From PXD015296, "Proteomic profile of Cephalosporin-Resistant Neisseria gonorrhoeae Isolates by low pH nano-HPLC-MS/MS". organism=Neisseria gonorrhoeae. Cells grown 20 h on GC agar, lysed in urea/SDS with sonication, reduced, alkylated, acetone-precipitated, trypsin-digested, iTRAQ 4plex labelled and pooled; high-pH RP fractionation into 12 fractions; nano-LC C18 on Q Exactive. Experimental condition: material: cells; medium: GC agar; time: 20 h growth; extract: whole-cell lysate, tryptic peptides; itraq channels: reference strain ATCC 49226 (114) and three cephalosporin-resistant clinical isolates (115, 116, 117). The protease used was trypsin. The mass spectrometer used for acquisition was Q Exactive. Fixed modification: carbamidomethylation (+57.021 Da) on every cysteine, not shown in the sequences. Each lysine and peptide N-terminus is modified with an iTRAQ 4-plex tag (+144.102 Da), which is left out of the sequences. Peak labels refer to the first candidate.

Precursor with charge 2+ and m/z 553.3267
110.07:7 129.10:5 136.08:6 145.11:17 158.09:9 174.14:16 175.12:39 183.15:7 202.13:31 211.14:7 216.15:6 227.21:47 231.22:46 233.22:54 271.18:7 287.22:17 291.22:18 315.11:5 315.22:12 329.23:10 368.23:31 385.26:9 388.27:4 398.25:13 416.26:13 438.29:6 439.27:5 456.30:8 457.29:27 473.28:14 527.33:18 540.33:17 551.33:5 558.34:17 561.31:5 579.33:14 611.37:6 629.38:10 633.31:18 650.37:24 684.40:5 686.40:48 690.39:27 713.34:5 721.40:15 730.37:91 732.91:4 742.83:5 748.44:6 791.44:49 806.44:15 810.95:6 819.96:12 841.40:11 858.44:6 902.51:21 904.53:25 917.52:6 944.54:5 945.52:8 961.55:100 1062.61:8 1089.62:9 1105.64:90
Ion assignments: 175.12 = y1 +R; 385.26 = y3 +PL; 456.30 = y4 +A; 527.33 = y5 +A; 690.39 = y6 +Y; 791.44 = y7 +T; 904.53 = y8 +I; 202.13 = b1 +G; 315.22 = b2 +I; 416.26 = b3 +T; 579.33 = b4 +Y; 650.37 = b5 +A; 721.40 = b6 +A; 158.09 = y1-17; 271.18 = y2-17; 368.23 = y3-17; 439.27 = y4-17; 398.25 = b3-18; 561.31 = b4-18; 174.14 = a1; 287.22 = a2; 388.27 = a3; 551.33 = a4; 1105.64 = precursor; 136.08 = immonium Y; 145.11 = tag ion
Candidates:
  GITYAAPLR 99%
Mods: only the fixed ones; Formula: C48[13C]3H84N13[15N]O13; Calculated monoisotopic mass: 1104.6413 Da; Explained intensity: 42%; Protein's organism: Neisseria gonorrhoeae; Measured neutral mass: 1104.639 Da